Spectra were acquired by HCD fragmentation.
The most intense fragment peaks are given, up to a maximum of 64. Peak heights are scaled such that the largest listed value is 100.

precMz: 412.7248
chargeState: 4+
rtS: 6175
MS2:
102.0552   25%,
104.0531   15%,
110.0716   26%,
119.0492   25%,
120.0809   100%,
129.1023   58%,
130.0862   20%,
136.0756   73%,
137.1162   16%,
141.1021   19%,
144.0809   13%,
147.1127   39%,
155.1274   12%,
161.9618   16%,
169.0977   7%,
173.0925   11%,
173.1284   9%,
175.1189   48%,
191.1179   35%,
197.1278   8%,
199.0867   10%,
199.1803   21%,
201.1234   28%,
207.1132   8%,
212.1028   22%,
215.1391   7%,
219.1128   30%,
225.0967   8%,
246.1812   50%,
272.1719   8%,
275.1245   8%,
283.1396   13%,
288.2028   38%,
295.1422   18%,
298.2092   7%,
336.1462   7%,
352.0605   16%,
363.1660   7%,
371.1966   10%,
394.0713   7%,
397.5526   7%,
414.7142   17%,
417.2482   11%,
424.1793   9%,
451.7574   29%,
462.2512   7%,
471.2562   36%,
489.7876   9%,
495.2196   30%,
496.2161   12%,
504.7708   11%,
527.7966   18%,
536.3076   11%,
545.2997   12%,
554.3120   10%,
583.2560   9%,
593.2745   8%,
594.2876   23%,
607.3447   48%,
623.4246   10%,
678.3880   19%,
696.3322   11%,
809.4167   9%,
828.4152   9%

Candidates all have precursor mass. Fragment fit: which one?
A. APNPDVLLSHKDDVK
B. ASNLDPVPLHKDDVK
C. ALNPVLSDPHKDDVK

Chosen: A (APNPDVLLSHKDDVK). Matched b and y ions by option: 11 for A, 3 for B and 3 for C.

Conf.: high, 99%
Fragment assignments:
imm H	110.0716
y1-H2O	129.1023
y1-NH3	130.0862
a2	141.1021
y1	147.1127
b2	169.0977
y2	246.1812
b3	283.1396
b4-NH3	363.1660
y6²⁺	371.1966
y7²⁺	414.7142
int PNPD	424.1793
y8-H2O²⁺	462.2512
y8²⁺	471.2562
b5	495.2196
int HKDD	496.2161
y9²⁺	527.7966
b6	594.2876
y7	828.4152